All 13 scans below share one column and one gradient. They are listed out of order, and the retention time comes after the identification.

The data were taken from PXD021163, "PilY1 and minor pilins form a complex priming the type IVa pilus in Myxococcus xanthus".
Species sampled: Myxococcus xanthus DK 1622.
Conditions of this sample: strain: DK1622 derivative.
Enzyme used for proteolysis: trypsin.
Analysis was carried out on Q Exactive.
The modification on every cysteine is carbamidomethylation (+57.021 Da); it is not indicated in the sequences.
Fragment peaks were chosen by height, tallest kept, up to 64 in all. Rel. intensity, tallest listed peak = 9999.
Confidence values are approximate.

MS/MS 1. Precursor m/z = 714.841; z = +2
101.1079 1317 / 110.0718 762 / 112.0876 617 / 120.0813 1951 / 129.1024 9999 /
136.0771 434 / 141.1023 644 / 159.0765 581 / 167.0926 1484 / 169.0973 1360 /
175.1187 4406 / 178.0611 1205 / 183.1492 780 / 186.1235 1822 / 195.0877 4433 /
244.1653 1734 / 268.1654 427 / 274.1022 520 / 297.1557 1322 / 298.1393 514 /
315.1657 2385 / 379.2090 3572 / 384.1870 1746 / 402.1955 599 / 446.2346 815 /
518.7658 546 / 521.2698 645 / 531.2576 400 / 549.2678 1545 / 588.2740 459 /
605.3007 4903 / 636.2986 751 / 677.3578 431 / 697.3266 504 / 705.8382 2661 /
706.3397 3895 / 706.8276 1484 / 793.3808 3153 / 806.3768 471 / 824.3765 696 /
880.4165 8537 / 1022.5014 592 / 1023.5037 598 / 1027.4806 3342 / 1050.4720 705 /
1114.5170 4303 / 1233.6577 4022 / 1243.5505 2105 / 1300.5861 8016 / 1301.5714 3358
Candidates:
  KGESFSSTPEGFR	secure, 99%
Peak annotations:
ion	m/z
y8	880.4165
y12	1300.5861
y5	605.3007
y1	175.1187
y10	1114.5170
p-H2O++ M+1	706.3397
y3	379.2090
y9	1027.4806
y7	793.3808
p-H2O++	705.8382
b3	315.1657
y11	1243.5505
immonium F	120.0813
b2	186.1235
b4-H2O	384.1870
b5	549.2678
b2-NH3	169.0973
b3-H2O	297.1557
a1	101.1079
b6	636.2986
b10	1050.4720
b8	824.3765
a5	521.2698
immonium R-NH3	112.0876
b4	402.1955
int GES	274.1022
b3-NH3	298.1393
b8-H2O	806.3768
y5-NH3	588.2740
b5-H2O	531.2576
Elution time: 29.9 minutes

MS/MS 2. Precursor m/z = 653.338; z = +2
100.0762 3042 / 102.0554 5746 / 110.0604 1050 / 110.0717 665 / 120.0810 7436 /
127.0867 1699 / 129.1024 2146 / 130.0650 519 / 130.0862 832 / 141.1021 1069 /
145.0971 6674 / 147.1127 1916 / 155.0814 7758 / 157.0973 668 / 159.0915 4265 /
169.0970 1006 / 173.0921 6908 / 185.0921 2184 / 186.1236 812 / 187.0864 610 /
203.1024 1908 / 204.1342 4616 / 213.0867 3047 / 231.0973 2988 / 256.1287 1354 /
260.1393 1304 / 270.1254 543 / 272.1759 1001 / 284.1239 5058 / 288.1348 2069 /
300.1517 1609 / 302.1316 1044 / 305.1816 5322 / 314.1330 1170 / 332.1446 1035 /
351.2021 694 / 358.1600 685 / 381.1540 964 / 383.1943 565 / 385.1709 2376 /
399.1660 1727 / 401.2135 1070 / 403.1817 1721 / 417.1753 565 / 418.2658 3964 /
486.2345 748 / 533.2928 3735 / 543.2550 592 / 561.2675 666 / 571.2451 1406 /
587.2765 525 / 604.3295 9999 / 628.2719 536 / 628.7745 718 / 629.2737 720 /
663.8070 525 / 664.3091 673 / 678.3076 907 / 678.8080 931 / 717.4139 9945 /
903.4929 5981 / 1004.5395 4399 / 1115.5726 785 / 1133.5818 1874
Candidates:
  ATETWLADLTGK	secure, 99%
Peak annotations:
ion	m/z
y6	604.3295
y7	717.4139
b2-H2O	155.0814
b2	173.0921
a2	145.0971
y8	903.4929
immonium E	102.0554
y3	305.1816
b3-H2O	284.1239
y2	204.1342
y9	1004.5395
immonium W	159.0915
y4	418.2658
y5	533.2928
int TE-H2O	213.0867
int TE	231.0973
b4-H2O	385.1709
y1-H2O	129.1024
int TW	288.1348
y1	147.1127
int TE-CO	203.1024
y10	1133.5818
int ETW-H2O	399.1660
b4	403.1817
b5-H2O	571.2451
int TW-CO	260.1393
int TET-H2O	314.1330
b3	302.1316
int TET	332.1446
y1-NH3	130.0862
y2-H2O	186.1236
y10-H2O	1115.5726
int WLAD	486.2345
int ETW	417.1753
int TW-H2O	270.1254
Elution time: 75.8 minutes

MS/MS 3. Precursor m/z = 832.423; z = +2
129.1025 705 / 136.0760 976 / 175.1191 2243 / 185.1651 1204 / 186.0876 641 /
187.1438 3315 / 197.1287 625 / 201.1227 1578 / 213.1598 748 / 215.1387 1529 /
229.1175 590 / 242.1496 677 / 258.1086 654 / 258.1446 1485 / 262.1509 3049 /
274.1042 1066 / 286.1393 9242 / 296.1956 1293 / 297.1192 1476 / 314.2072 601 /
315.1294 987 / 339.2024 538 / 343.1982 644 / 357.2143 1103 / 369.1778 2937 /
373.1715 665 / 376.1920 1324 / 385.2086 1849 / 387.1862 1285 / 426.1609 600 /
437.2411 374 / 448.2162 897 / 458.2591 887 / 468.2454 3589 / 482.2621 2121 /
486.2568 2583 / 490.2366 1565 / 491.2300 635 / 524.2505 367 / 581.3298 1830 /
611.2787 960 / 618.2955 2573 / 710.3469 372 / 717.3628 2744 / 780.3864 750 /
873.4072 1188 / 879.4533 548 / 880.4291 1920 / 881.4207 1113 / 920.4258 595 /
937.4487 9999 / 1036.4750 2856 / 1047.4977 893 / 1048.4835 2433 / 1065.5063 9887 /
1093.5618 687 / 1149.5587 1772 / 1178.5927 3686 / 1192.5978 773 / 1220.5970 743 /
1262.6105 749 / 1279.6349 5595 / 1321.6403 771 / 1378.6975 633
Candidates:
  GDIVTIQGYVQNNSR	secure, 99%
Peak annotations:
ion	m/z
y8	937.4487
y9	1065.5063
b3	286.1393
y11	1279.6349
y10	1178.5927
b5-H2O	468.2454
int TI-CO	187.1438
y2	262.1509
y6	717.3628
b5	486.2568
y5	618.2955
y9-NH3	1048.4835
y1	175.1191
y7	880.4291
b4	385.2086
b6-H2O	581.3298
int VT	201.1227
y4	490.2366
int TI	215.1387
a3	258.1446
y3	376.1920
int IVT-H2O	296.1956
int IV-CO	185.1651
a4	357.2143
immonium Y	136.0760
y9-H2O	1047.4977
a5	458.2591
y11-NH3	1262.6105
int IV	213.1598
int IQ	242.1496
int TIQ	343.1982
int QG	186.0876
y12	1378.6975
int TI-H2O	197.1287
int IVT	314.2072
y8-NH3	920.4258
int DI	229.1175
y9-H2O++	524.2505
Likely co-fragmented peptide: EGQEAIYYVYGESR (2+), giving b3 315.1294, y4 448.2162, y5 611.2787, y6 710.3469, y7 873.4072, y8 1036.4750, y9 1149.5587, y10 1220.5970
Elution time: 54.2 minutes

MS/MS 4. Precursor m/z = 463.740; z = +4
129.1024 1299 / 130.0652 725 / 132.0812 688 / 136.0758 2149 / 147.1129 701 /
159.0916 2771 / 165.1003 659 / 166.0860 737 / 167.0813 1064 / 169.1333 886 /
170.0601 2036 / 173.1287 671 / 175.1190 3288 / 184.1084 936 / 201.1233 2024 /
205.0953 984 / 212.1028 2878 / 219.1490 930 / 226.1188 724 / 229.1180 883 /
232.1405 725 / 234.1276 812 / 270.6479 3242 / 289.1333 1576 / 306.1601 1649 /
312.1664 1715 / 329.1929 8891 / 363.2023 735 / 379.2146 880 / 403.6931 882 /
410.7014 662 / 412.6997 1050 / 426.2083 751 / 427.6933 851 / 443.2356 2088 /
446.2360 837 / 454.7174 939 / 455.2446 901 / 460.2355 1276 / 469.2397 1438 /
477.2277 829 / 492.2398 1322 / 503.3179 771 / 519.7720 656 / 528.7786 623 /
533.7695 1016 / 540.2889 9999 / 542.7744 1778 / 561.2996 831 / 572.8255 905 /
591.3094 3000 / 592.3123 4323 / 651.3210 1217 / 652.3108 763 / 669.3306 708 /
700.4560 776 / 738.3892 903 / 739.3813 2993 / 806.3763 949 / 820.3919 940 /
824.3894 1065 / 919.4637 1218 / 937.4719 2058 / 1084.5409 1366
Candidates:
  EKGGHTDVLFVEPNPGR	secure, 99%
Peak annotations:
ion	m/z
y5	540.2889
y3	329.1929
b11++	592.3123
y1	175.1190
y5++	270.6479
int PN	212.1028
y4	443.2356
b9	937.4719
int VE-CO	201.1233
b10++	542.7744
y3-NH3	312.1664
b9++	469.2397
b10	1084.5409
b9-H2O++	460.2355
b9-H2O	919.4637
y6-H2O	651.3210
b8	824.3894
b8++	412.6997
b10-H2O++	533.7695
b8-H2O	806.3763
int PN-CO	184.1084
int VE	229.1180
b8-H2O++	403.6931
y6-NH3	652.3108
y4-NH3	426.2083
y2	232.1405
y6	669.3306
y3++	165.1003
Elution time: 40.0 minutes

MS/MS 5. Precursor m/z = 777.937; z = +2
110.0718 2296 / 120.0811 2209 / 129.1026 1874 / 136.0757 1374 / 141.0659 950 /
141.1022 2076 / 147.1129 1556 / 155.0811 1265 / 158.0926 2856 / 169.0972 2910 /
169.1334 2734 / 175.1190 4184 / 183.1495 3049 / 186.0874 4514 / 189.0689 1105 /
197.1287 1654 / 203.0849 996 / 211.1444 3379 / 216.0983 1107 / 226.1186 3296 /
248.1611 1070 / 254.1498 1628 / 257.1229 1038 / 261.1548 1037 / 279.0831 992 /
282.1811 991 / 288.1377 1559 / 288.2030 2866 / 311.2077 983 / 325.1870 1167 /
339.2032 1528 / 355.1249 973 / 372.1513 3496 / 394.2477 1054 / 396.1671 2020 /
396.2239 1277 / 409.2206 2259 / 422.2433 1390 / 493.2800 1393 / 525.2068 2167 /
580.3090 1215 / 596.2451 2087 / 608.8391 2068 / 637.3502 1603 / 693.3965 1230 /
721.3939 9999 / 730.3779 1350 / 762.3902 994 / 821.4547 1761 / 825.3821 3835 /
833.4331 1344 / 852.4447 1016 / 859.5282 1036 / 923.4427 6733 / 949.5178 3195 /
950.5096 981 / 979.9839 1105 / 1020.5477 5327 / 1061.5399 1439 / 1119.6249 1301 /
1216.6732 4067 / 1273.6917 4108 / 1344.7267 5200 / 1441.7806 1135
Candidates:
  IPAGPVAQQLYELR	secure, 99%
Peak annotations:
ion	m/z
y13++	721.3939
y8	1020.5477
y12	1344.7267
y1	175.1190
y11	1273.6917
y10	1216.6732
b2	211.1444
int PAG	226.1186
y7	949.5178
a2	183.1495
int PA	169.0972
y2	288.2030
y1-NH3	158.0926
int PV-CO	169.1334
int PA-CO	141.1022
y10++	608.8391
y6	821.4547
int PV	197.1287
int GPV	254.1498
y11++	637.3502
b4	339.2032
int PAGPVA	493.2800
int PAGPV	422.2433
immonium Y	136.0757
y9	1119.6249
int PVAQ	396.2239
int GP	155.0811
y5	693.3965
y4	580.3090
int AGPV	325.1870
y13	1441.7806
int QQ	257.1229
b3	282.1811
a4	311.2077
Elution time: 71.7 minutes

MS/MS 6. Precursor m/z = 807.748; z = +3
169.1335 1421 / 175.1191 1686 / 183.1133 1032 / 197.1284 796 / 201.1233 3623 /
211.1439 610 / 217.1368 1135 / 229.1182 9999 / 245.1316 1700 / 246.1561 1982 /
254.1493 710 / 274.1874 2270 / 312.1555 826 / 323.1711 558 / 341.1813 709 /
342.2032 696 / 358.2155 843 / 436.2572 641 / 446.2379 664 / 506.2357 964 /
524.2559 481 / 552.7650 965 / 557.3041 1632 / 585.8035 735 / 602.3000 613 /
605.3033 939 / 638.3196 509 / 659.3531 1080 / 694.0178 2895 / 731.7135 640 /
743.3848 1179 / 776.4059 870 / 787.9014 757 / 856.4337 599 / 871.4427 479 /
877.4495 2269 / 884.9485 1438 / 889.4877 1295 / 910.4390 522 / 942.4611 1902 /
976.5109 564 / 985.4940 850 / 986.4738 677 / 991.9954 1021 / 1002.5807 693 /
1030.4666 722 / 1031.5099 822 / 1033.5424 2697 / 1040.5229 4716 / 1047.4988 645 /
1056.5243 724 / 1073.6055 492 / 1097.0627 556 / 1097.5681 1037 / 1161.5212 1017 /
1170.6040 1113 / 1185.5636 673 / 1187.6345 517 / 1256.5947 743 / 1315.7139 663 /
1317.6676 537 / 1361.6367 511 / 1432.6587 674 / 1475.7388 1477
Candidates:
  VELPVDGHVGTFHGVAFNVAEAR	secure, 99%
Peak annotations:
ion	m/z
b2	229.1182
y20++	1040.5229
a2	201.1233
y20+++	694.0178
y10	1033.5424
y8	877.4495
y2	246.1561
y18++	942.4611
y1	175.1191
y14	1475.7388
y17++	884.9485
int PV-CO	169.1335
y11	1170.6040
y6	659.3531
y21++ M+1	1097.5681
y19++	991.9954
int PVDGH	506.2357
int PVDGHV	605.3033
int PVD	312.1555
y20-H2O++	1031.5099
int PV	197.1284
y15++	787.9014
y11++	585.8035
b3	342.2032
y4	446.2379
y21+++	731.7135
int LP	211.1439
y16++	856.4337
y21++	1097.0627
y12	1317.6676
Likely co-fragmented peptide: MLLAEANQWPADVR (2+), giving b2 245.1316, y2 274.1874, b3 358.2155, y5 557.3041, y6 743.3848, y7 871.4427, y9 1056.5243, y10 1185.5636, y11 1256.5947
Elution time: 71.2 minutes

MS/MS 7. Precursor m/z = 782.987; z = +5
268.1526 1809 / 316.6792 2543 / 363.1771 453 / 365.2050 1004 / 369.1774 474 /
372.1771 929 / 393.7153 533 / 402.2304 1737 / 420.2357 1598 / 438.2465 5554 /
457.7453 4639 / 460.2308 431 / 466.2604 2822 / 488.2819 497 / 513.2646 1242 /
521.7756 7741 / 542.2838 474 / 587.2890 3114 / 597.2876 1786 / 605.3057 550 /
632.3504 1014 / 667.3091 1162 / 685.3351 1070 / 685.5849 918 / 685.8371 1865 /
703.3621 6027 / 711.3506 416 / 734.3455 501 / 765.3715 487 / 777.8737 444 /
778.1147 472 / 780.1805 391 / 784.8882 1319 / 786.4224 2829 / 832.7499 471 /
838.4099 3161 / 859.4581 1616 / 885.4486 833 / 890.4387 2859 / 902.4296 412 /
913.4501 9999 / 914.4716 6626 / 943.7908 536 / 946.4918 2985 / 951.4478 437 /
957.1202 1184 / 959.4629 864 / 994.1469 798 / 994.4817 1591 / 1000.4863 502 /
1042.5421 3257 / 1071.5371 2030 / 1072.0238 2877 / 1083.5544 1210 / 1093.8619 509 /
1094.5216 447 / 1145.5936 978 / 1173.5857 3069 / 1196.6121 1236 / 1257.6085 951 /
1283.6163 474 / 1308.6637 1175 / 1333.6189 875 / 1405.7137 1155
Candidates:
  RPPSPPPGQQMPQPHHPHQPNYPPQHSGSQVVVDR	secure, 99%
Peak annotations:
ion	m/z
y24+++	913.4501
b10++	521.7756
b9	914.4716
y13++	703.3621
b4	438.2465
b9++	457.7453
b10	1042.5421
y22+++	838.4099
b11++	587.2890
b11	1173.5857
y9	946.4918
y16++	890.4387
b8	786.4224
b6++	316.6792
y19++	1071.5371
b5++	268.1526
int PQPHH	597.2876
y8	859.4581
b4-H2O	420.2357
y14++	784.8882
b10-NH3++	513.2646
y10	1083.5544
y25+++	957.1202
y12	1308.6637
y13	1405.7137
b6	632.3504
b7++	365.2050
a11	1145.5936
int PHH	372.1771
b16++	885.4486
int PPPGQQ	605.3057
b8++	393.7153
y29+++	1093.8619
int PHHPHQ	734.3455
y4	488.2819
y10++	542.2838
int QPH	363.1771
int PQPH	460.2308
b19+++	711.3506
Elution time: 26.9 minutes

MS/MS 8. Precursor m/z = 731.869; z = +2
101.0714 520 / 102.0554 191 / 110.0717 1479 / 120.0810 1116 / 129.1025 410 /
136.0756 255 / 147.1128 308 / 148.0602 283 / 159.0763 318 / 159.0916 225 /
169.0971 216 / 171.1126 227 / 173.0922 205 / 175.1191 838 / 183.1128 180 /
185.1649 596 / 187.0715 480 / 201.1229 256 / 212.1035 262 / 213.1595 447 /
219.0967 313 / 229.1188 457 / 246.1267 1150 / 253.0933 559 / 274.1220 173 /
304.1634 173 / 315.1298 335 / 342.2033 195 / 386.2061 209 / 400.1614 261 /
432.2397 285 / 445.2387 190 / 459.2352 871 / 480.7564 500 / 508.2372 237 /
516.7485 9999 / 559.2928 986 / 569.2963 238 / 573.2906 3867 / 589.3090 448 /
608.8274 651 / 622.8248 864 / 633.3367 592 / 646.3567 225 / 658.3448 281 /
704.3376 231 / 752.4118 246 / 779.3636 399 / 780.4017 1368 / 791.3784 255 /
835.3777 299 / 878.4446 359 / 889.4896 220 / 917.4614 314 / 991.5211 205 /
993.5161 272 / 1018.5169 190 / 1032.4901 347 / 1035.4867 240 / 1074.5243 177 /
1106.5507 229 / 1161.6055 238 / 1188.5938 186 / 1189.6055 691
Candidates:
  RYEALFHDLVAE	secure, 99%
Peak annotations:
ion	m/z
b8++	516.7485
b9++	573.2906
immonium H	110.0717
b6	780.4017
immonium F	120.0810
b7++	459.2352
b10++	622.8248
int LV-CO	185.1649
b5	633.3367
int HD	253.0933
int DL	229.1188
int LV	213.1595
b8	1032.4901
b7	917.4614
y2	219.0967
y1	148.0602
b11++	658.3448
int FHD	400.1614
int DL-CO	201.1229
immonium Y	136.0756
a6	752.4118
b8-NH3++	508.2372
int VA	171.1126
immonium E	102.0554
Elution time: 66.2 minutes

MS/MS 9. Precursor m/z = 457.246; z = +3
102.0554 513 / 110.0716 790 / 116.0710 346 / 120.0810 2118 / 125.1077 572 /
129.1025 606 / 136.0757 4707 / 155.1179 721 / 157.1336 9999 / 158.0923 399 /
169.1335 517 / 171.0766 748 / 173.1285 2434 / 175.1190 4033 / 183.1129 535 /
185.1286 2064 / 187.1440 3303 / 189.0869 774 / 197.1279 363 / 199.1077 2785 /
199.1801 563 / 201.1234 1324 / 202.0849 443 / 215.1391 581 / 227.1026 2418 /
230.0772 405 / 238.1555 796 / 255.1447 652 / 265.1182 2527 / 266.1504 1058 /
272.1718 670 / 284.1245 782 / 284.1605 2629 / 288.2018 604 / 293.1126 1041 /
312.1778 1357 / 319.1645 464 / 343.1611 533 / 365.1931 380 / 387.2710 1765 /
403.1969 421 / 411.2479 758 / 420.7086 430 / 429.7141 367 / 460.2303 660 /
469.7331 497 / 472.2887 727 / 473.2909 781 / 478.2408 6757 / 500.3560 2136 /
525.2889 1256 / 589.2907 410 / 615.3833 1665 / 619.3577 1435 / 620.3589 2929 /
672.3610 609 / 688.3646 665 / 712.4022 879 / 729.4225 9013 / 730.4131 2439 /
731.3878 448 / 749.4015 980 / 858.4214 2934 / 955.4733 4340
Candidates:
  LSTLPEGFNVHR	secure, 99%
Peak annotations:
ion	m/z
y8++	478.2408
y8	955.4733
y1	175.1190
y7	858.4214
b3-H2O	284.1605
a2	173.1285
immonium F	120.0810
y2	312.1778
b2	201.1234
y4	525.2889
immonium H	110.0716
int PEG	284.1245
y3	411.2479
y5	672.3610
b2-H2O	183.1129
immonium E	102.0554
y7-H2O++	420.7086
y1-NH3	158.0923
y6++	365.1931
y7++	429.7141
Likely co-fragmented peptide: AINDIVLR (2+), giving b2 185.1286, y2 288.2018, y3 387.2710, y4 500.3560, y5 615.3833, y6 729.4225
Elution time: 46.5 minutes

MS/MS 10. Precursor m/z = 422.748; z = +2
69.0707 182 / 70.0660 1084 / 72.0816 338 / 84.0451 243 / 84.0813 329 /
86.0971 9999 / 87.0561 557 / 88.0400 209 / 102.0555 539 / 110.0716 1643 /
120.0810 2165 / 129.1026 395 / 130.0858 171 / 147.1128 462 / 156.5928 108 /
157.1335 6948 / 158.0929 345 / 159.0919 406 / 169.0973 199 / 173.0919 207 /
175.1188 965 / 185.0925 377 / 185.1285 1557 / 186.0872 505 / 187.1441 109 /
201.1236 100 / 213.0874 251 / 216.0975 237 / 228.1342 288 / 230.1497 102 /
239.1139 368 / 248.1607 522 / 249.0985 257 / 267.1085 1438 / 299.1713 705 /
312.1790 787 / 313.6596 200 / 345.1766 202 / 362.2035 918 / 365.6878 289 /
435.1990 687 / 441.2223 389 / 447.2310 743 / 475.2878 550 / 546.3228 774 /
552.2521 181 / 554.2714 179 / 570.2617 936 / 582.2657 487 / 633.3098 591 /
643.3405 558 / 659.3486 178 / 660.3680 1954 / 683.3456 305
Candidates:
  ALNALNTK	secure, 99%
Peak annotations:
ion	m/z
immonium L/I	86.0971
a2	157.1335
y6	660.3680
b2	185.1285
y3	362.2035
y5	546.3228
b3	299.1713
y6-NH3	643.3405
immonium N	87.0561
y4	475.2878
y2	248.1607
int NA	186.0872
y1	147.1128
y1-H2O	129.1026
int NA-CO	158.0929
immonium K-NH3	84.0813
int LN	228.1342
int NT	216.0975
y3-NH3	345.1766
y1-NH3	130.0858
y2-H2O	230.1497
Likely co-fragmented peptide: HEPAFIEEHR (3+), giving y1 175.1188, b2 267.1085, y2 312.1790, b4 435.1990, y3 441.2223, y4 570.2617, b5 582.2657, y5 683.3456
Elution time: 19.7 minutes

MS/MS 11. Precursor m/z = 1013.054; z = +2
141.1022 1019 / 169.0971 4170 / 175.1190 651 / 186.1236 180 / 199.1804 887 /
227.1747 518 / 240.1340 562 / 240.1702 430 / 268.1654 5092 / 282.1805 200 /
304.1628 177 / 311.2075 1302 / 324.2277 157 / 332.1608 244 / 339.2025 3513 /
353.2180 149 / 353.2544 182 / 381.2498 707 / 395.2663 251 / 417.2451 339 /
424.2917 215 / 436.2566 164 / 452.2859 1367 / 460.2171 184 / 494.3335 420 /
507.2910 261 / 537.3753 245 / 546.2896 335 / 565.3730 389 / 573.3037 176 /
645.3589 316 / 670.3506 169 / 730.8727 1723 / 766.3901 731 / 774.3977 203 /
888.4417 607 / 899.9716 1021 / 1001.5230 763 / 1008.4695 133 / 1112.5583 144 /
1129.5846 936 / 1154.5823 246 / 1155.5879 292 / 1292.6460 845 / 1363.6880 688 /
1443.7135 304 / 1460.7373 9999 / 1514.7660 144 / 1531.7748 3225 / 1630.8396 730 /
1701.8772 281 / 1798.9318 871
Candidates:
  LIPAVAPAYQLNEVELER	secure, 99%
Peak annotations:
ion	m/z
y12	1460.7373
int PAV	268.1654
int PA	169.0971
int PAVA	339.2025
y13	1531.7748
y12++	730.8727
y16++	899.9716
int PA-CO	141.1022
y9	1129.5846
a2	199.1804
y16	1798.9318
y10	1292.6460
y8	1001.5230
y13++	766.3901
y14	1630.8396
int IPAV	381.2498
y11	1363.6880
y1	175.1190
y7	888.4417
int APA	240.1340
b2	227.1747
b5	494.3335
b6	565.3730
y3	417.2451
y4	546.2896
y5	645.3589
y12-NH3	1443.7135
y15	1701.8772
int PAVAPA	507.2910
b4	395.2663
a6	537.3753
int PAY	332.1608
y6	774.3977
int IPA	282.1805
int PAYQ	460.2171
y2	304.1628
int PAYQL	573.3037
int PAVAP	436.2566
b3	324.2277
y9-NH3	1112.5583
Elution time: 81.9 minutes

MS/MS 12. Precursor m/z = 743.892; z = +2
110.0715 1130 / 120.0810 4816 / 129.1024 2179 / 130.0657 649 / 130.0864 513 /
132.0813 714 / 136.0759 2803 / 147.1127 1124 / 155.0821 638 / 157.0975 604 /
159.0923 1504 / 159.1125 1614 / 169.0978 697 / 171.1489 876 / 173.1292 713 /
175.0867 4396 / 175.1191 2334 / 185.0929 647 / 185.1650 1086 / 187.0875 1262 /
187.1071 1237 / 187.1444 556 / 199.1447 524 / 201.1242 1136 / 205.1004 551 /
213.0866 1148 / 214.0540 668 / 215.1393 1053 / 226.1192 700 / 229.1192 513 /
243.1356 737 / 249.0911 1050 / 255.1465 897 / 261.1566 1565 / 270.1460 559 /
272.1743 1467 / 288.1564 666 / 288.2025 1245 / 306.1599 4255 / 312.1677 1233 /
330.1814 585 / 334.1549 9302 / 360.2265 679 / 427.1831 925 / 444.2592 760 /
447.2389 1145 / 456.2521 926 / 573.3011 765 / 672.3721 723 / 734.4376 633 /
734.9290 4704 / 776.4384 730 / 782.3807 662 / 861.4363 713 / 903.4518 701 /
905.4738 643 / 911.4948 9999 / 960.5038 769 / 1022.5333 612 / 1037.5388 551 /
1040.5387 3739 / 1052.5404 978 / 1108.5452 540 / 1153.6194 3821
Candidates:
  FWIEPAAVETAPR	secure, 99%
Peak annotations:
ion	m/z
y9	911.4948
b2	334.1549
immonium F	120.0810
a2	306.1599
y11	1153.6194
y10	1040.5387
y1	175.1191
immonium W	159.0923
y2	272.1743
b3	447.2389
int VE-CO	201.1242
int IE-CO	215.1393
y9++	456.2521
y2-NH3	255.1465
y5	573.3011
y4	444.2592
int IE	243.1356
y6	672.3721
int PA	169.0978
y10-H2O	1022.5333
int TAP	270.1460
int VE	229.1192
Elution time: 72.2 minutes

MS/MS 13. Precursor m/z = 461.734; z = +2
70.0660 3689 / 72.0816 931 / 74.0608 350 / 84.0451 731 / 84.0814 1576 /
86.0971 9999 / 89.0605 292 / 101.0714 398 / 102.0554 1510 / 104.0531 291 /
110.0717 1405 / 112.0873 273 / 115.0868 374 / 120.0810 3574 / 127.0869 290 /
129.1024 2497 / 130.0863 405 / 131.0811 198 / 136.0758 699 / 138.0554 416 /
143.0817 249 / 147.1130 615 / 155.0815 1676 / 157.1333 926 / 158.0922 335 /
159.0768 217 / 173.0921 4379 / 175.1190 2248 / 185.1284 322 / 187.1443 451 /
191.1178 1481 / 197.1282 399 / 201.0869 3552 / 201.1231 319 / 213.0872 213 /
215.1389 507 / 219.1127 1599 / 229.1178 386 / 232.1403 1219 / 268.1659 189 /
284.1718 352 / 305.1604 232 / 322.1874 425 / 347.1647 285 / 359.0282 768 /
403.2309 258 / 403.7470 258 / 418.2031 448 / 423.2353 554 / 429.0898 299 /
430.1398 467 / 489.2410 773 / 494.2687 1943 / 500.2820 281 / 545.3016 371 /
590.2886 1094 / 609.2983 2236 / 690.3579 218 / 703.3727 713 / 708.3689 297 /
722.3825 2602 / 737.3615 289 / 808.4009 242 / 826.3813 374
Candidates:
  AELDATFR	secure, 99%
Peak annotations:
ion	m/z
immonium L/I	86.0971
a2	173.0921
immonium F	120.0810
b2	201.0869
y6	722.3825
y1	175.1190
y5	609.2983
y4	494.2687
immonium E	102.0554
immonium E-H2O	84.0451
y3	423.2353
y2	322.1874
int LD	229.1178
immonium T	74.0608
y1-NH3	158.0922
int LD-CO	201.1231
immonium R-NH3	112.0873
y2-NH3	305.1604
Elution time: 34.6 minutes